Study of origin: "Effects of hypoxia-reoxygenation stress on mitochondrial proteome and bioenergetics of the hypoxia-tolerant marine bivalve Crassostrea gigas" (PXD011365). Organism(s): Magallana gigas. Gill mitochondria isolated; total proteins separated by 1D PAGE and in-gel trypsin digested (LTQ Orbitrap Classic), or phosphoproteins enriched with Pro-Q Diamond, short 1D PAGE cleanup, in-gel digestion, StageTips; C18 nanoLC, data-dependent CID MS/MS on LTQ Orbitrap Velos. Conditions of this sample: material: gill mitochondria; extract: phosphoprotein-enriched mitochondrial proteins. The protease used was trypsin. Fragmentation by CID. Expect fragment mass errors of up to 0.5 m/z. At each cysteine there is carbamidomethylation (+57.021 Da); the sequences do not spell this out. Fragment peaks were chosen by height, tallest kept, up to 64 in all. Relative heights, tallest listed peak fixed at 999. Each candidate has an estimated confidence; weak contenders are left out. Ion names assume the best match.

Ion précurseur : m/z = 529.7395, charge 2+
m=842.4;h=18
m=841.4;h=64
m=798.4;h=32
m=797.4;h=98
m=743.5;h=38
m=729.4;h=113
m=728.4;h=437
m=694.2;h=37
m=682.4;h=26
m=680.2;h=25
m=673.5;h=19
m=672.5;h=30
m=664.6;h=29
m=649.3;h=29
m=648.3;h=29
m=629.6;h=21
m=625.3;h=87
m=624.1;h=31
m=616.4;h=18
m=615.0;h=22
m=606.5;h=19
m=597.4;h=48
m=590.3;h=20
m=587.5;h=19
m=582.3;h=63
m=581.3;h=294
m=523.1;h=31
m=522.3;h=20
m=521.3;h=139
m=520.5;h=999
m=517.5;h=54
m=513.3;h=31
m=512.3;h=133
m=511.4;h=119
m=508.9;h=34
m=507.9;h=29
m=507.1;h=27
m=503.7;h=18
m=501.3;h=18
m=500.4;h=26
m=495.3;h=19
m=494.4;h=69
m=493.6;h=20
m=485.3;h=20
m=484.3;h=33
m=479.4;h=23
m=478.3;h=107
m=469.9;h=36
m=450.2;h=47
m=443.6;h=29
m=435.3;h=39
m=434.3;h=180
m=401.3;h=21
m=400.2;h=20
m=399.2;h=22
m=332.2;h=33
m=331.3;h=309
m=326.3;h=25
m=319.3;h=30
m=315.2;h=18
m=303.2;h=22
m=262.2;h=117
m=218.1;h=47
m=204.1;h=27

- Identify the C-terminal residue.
  The residue is arginine (R).

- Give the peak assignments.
  y2+ +SR at 262.2; y4+ +GD at 434.3; y5+ +F at 581.3; y6+ +F at 728.4; y7+ +L at 841.4; b2+ +CG at 218.1; b3+ +L at 331.3; b4+ +F at 478.3; b5+ +F at 625.3; b6+ +G at 682.4; b7+ +D at 797.4; a3+ at 303.2; prec-H2O++ at 520.5; y4+ isotope at 435.3; b4+ isotope at 479.4; y5+ isotope at 582.3; y6+ isotope at 729.4; b7+ isotope at 798.4; y7+ isotope at 842.4

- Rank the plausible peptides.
  CGLFFGDSR (0.99)

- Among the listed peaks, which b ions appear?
  b2, b3, b4, b5, b6 and b7.

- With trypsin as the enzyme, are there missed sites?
  No.